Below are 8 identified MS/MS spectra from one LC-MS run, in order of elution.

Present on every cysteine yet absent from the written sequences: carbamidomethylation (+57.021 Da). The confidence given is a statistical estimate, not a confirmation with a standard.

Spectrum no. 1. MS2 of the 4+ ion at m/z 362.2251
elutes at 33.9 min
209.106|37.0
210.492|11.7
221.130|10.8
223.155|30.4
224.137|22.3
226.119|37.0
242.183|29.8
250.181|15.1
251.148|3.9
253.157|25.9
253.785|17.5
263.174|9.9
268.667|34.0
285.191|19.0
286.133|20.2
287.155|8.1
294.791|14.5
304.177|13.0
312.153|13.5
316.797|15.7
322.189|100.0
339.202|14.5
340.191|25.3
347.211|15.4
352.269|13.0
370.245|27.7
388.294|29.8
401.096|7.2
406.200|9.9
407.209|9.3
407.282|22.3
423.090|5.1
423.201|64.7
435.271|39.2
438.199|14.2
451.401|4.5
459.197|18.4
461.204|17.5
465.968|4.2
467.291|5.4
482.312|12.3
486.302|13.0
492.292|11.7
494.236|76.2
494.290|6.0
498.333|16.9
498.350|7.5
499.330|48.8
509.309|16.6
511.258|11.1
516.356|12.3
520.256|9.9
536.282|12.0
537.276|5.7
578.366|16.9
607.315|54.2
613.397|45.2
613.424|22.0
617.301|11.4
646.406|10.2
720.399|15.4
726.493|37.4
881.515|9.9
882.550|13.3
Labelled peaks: y3 +LKK at 388.29, y4 +Q at 516.36, y5 +P at 613.40, y6 +I at 726.49, b4 at 435.27, b7 +IGD at 720.40, y4-NH3 at 499.33, y8-NH3 at 881.52
Assignment: LLAHIGDIPQLKK, very likely

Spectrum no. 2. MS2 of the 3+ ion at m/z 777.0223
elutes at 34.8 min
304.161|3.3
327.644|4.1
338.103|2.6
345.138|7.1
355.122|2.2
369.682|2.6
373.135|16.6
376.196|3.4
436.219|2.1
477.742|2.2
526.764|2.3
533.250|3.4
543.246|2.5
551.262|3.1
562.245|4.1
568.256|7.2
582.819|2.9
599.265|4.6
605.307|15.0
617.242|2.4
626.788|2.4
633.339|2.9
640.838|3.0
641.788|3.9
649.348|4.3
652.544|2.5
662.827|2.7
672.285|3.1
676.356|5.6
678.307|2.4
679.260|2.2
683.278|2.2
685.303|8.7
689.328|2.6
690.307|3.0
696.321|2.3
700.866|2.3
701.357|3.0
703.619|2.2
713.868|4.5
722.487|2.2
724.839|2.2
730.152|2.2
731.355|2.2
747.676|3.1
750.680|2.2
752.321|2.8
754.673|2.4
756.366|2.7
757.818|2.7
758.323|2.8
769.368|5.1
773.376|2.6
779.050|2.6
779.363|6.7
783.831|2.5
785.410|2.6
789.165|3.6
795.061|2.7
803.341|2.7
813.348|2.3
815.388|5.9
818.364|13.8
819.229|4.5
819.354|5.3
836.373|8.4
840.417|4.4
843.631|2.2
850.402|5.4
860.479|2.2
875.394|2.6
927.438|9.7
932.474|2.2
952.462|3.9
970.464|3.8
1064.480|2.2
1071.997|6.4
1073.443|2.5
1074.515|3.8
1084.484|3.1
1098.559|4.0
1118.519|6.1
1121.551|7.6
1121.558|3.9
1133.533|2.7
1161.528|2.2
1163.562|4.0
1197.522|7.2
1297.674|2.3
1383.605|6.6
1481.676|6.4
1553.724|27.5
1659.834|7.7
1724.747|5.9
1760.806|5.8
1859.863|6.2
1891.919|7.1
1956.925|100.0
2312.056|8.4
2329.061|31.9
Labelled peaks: y5 at 605.31, y7 +CA at 836.37, y11 at 1118.52, y14++ +HGG at 685.30, y16++ +FL at 815.39, y17 +M at 1760.81, y18 +V at 1859.86, y19 +P at 1956.93, y21++ +GE at 1072.00, b4 at 373.14, b18 at 1724.75, y7-H2O at 818.36, y7-NH3 at 819.35, y19-NH3++ at 970.46, b4-H2O at 355.12, a4 at 345.14, prec at 2329.06
Assignment: ADGEPVMFLHGGPGGACAPVM[Oxidation]SR, very likely
Apparently also in the isolation window: IGEVHDGAATMDWMEQEQER [z=3] - y2 at 304.16, b8 at 779.36, b9 at 850.40, b12 at 1197.52, b13 at 1383.61

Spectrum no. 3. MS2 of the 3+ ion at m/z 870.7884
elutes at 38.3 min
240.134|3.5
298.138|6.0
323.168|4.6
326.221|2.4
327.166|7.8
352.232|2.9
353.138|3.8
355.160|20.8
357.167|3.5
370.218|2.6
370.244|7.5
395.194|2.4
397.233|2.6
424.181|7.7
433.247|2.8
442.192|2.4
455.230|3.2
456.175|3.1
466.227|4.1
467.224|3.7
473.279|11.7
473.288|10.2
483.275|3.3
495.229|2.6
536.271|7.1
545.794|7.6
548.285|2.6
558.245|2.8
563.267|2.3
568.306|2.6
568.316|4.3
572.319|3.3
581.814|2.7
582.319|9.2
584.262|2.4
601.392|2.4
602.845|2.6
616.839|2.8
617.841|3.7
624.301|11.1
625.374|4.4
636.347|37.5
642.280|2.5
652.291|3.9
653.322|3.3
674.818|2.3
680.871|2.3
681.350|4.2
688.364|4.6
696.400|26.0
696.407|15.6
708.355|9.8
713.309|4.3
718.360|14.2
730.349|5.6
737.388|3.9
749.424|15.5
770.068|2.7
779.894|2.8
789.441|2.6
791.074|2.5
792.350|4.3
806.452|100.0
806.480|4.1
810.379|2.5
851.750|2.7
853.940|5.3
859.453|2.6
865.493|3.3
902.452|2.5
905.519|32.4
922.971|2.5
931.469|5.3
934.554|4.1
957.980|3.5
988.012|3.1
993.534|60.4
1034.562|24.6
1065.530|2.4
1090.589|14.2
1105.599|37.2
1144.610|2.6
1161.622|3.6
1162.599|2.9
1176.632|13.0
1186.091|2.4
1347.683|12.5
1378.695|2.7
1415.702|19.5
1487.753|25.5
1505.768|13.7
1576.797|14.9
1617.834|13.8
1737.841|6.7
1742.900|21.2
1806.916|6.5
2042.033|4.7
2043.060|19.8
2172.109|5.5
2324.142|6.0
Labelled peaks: y4 at 473.28, y5 +Y at 636.35, y6 +L at 749.42, y7 +G at 806.45, y8 +V at 905.52, y9 +E at 1034.56, y10 +A at 1105.60, y11 +A at 1176.63, y13 +DS at 1378.70, y16 +PAA at 1617.83, y19++ +PAE at 957.98, b4 at 370.24, b7 +PTG at 625.37, b8 +A at 696.41, b9++ +P at 397.23, b11 +AE at 993.53, b12 +P at 1090.59, b12++ at 545.79, b13 +A at 1161.62, b14++ +A at 616.84, b15 +D at 1347.68, b17 +SA at 1505.77, b18 +A at 1576.80, b21++ +EVG at 931.47, b22++ +L at 988.01, y13-NH3++ at 681.35, b3-NH3 at 240.13, b4-H2O at 352.23, b13-NH3 at 1144.61, b13-H2O++ at 572.32, b17-H2O at 1487.75, b18-H2O++ at 779.89, int(PAE) at 298.14, int(PTGA) at 327.17, int(PAAD) at 355.16, int(PAEP) at 395.19, int(VGLY) at 433.25, int(PAADS) at 442.19, int(PAEPA) at 466.23
Assignment: KGALPTGAPAEPAADSAAEVGLYNALR, near certain

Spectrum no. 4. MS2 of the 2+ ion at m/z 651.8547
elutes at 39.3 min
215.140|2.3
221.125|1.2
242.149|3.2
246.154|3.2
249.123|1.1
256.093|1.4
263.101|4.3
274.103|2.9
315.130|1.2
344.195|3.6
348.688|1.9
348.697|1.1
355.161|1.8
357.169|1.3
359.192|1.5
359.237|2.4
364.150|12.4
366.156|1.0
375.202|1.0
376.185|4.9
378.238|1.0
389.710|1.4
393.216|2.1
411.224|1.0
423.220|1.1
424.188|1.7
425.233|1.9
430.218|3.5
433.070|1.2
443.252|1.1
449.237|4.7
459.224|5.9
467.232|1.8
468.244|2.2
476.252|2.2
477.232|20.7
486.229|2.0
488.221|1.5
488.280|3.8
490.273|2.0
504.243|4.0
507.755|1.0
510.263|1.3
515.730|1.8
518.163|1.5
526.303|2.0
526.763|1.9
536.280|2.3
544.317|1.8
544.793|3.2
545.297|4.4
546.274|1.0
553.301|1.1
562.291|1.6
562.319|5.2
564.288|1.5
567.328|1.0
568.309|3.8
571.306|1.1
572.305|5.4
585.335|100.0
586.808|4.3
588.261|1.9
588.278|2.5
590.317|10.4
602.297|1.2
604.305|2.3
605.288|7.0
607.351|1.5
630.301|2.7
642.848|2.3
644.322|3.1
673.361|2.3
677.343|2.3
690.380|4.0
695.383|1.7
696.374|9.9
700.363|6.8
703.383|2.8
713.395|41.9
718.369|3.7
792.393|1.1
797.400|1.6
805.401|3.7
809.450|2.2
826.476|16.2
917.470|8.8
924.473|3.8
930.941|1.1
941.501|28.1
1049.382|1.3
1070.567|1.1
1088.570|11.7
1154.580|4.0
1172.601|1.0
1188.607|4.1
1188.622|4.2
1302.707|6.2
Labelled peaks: y2 +AR at 246.15, y3 +I at 359.24, y4 +E at 488.28, y5 +P at 585.34, y6 +Q at 713.40, y7 +L at 826.48, y8 +D at 941.50, y9 +F at 1088.57, y9++ at 544.79, b2 +LT at 215.14, b4 +FD at 477.23, b5 +L at 590.32, b6 +Q at 718.37, y5-H2O at 567.33, y5-NH3 at 568.31, y6-H2O at 695.38, y6-NH3 at 696.37, y6-NH3++ at 348.69, y7-NH3 at 809.45, y8-NH3 at 924.47, y9-H2O at 1070.57, y9-NH3++ at 536.28, y10-NH3 at 1172.60, y10-NH3++ at 586.81, b3-H2O at 344.20, b4-H2O at 459.22, b5-H2O at 572.31, b6-H2O at 700.36, a4 at 449.24, a5 at 562.32, a6 at 690.38, prec-H2O++ at 642.85, prec at 1302.71, int(LQ) at 242.15, int(TF) at 249.12, int(FD) at 263.10, int(QPE) at 355.16, int(TFD) at 364.15, int(FDL) at 376.19, int(PEIA) at 411.22, int(LQPE) at 468.24, int(FDLQ) at 504.24, y9++ isotope at 545.30
Assignment: LTFDLQPEIAR, near certain

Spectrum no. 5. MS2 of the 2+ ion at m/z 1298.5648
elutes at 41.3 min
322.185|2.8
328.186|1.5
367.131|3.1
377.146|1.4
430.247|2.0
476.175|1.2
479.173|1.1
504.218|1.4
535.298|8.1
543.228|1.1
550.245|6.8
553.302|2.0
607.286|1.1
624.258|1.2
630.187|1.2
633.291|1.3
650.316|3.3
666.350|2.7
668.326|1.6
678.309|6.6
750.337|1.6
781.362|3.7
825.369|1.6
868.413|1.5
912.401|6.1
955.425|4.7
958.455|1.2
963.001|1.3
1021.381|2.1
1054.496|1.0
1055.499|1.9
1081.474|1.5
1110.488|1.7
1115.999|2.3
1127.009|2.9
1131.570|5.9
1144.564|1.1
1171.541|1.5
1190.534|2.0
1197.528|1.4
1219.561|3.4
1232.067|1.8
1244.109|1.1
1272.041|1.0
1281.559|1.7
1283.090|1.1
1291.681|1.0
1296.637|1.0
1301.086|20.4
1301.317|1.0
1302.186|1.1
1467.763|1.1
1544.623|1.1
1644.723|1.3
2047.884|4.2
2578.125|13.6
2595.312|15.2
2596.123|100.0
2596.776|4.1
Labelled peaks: y2 +FR at 322.19, y4 +NV at 535.30, y5 +M at 666.35, y6 +D at 781.36, y7 +S at 868.41, y8 +S at 955.43, y9 +V at 1054.50, y21++ at 1116.00, y22++ +Y at 1197.53, b5 at 550.25, b7 +GA at 678.31, b8 +F at 825.37, b9 +S at 912.40, y23-H2O++ at 1232.07, b11-H2O at 1110.49, b13-H2O at 1281.56, a7 at 650.32, prec at 2596.12
Assignment: DSYAIGAFSSEGNNEVSSDMNVFR, near certain

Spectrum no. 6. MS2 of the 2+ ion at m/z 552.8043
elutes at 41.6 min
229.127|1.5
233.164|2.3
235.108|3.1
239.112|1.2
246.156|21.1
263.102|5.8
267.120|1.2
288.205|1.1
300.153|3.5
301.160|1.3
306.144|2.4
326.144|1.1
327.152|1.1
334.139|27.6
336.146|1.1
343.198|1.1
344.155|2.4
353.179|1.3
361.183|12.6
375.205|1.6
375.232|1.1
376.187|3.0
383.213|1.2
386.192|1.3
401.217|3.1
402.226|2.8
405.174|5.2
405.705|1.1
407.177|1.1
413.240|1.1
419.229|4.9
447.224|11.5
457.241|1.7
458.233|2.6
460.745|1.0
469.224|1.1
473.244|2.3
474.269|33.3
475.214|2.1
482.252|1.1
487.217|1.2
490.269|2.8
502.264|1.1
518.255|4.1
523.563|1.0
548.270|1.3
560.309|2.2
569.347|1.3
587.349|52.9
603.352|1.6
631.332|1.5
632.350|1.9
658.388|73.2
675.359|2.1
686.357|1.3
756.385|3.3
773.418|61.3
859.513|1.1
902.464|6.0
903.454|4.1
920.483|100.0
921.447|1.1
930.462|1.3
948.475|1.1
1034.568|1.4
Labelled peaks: y2 +AR at 246.16, y3 +D at 361.18, y4 +I at 474.27, y5 +L at 587.35, y6 +A at 658.39, y7 +D at 773.42, y8 +F at 920.48, y8++ at 460.75, b4 at 447.22, y2-NH3 at 229.13, y3-NH3 at 344.16, y4-NH3 at 457.24, y7-NH3 at 756.39, y8-H2O at 902.46, y8-NH3 at 903.45, a4 at 419.23, int(FD-CO) at 235.11, int(FD) at 263.10, int(DAL) at 300.15, int(FDA) at 334.14, int(IFD) at 376.19, int(DALI) at 413.24
Assignment: AIFDALIDAR, near certain

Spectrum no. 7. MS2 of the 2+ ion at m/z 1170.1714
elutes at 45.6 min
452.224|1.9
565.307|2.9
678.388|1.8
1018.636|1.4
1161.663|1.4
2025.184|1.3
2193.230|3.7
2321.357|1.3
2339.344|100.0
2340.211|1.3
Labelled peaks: y9 at 1018.64, y18 at 2025.18, b4 at 452.22, b5 +I at 565.31, b6 +I at 678.39, b20 at 2193.23, prec-NH3++ at 1161.66, prec at 2339.34
Assignment: SNIHIIDLSQSIPLLHQALVK, very likely

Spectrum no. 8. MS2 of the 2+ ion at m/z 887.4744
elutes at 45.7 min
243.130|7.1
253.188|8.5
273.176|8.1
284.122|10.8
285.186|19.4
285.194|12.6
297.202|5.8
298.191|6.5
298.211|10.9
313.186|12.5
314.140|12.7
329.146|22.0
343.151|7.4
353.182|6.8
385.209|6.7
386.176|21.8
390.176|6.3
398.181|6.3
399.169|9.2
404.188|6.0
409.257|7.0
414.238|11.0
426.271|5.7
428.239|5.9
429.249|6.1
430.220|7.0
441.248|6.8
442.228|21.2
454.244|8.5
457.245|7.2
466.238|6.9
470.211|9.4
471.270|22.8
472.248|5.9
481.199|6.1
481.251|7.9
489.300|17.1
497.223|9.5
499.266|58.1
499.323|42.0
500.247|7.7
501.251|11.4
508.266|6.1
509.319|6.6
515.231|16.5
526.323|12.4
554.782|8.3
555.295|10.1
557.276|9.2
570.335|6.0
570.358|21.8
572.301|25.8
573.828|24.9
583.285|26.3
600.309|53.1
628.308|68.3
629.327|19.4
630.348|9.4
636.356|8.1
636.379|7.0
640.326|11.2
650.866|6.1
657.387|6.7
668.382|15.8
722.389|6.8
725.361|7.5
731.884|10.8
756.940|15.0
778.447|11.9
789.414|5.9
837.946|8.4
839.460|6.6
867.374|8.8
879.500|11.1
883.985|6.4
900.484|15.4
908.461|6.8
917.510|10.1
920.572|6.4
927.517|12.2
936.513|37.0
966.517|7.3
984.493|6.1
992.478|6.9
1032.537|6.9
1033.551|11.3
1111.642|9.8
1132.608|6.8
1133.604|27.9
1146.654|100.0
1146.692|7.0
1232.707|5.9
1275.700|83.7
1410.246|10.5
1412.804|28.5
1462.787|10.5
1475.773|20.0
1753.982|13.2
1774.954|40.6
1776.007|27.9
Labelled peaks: y5 at 489.30, y6 +F at 636.38, y8 +AA at 778.45, y9 +T at 879.50, y10 +G at 936.51, y12 +PL at 1146.65, y12++ at 573.83, y13 +E at 1275.70, b4 at 313.19, b5 +W at 499.27, b6 +E at 628.31, b7 +P at 725.36, y14-H2O++ at 722.39, b5-H2O at 481.25, a4 at 285.19, a5 at 471.27, int(ALWE) at 500.25
Assignment: GAALWEPLGTAAFGLATK, very likely

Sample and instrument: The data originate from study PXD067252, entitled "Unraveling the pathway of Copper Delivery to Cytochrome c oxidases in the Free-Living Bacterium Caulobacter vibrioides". Sampled organism(s): Caulobacter vibrioides NA1000. Sample details: strain: NA1000; material: whole cells. The digest was prepared with trypsin. Source instrument: timsTOF Pro.